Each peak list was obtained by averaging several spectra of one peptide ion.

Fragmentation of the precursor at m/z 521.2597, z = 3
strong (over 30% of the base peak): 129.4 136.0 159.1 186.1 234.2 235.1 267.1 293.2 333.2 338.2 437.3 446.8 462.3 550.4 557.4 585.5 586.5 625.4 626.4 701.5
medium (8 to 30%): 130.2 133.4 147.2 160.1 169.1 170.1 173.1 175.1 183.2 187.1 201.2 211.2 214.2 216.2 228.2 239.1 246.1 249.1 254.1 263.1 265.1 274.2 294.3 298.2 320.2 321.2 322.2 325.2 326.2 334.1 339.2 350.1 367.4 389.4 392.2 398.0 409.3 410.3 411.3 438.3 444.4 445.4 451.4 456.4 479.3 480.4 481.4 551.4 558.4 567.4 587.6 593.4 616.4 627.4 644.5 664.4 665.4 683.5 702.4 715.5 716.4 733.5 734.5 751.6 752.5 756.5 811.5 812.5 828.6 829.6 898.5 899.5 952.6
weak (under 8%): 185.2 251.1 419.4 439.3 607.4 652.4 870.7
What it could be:
1. HEAVLNSWYEVSK [99%]
Formula: C71H104N18O22
Calculated monoisotopic mass: 1560.7573 Da
Intensity explained: 40%
Cleavages seen: 11 of 12
Residues the ladder does not order: H1-E2
Assigned peaks:
ion	m/z
b4	437.3
y5	625.4
imm. W	159.1
y2	234.2
imm. Y	136.0
b2	267.1
b5	550.4
b3	338.2
y3	333.2
y5 13C	626.4
y4	462.3
b3-H2O	320.2
b4 13C	438.3
y1	147.2
b6	664.4
y6	811.5
b5 13C	551.4
y2-H2O	216.2
y7	898.5
a2	239.1
y6 13C	812.5
b6 13C	665.4
b2-H2O	249.1
y7 13C	899.5
b4-H2O	419.4
y5-H2O	607.4

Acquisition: Sample origin: Zea mays. The method of fragmentation was HCD. The fragment scans are low resolution (about ±0.5 m/z).